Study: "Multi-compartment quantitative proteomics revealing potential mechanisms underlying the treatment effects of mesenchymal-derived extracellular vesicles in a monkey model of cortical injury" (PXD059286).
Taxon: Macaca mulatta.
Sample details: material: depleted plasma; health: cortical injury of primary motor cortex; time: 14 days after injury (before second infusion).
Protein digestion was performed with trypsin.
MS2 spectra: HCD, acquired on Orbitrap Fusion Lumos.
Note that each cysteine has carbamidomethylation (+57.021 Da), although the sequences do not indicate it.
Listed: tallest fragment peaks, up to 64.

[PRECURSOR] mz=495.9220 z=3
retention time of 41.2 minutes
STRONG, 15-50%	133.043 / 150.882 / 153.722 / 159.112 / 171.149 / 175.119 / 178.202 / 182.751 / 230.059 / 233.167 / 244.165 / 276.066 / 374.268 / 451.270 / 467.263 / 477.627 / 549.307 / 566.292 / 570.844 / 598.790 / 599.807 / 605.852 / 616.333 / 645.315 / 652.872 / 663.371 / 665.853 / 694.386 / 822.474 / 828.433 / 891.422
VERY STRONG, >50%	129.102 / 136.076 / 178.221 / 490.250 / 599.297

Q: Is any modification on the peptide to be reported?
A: The answer is no.

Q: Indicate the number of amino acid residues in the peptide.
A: Residues: 11.

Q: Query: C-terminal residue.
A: That is arginine (R).

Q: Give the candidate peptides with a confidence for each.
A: CDLFQKKDYIR - near certain, 99%

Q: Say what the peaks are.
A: imm Y = 136.076, parent-NH3^3 = 490.250, y_10^2 = 663.371, y_5 = 694.386, y_8^2 = 549.307, y_9^2 = 605.852, a_1 = 133.043, y_4 = 566.292, y_6 = 822.474, y_1 = 175.119, y_7-NH3^2 = 467.263, y_3 = 451.270, b_2 = 276.066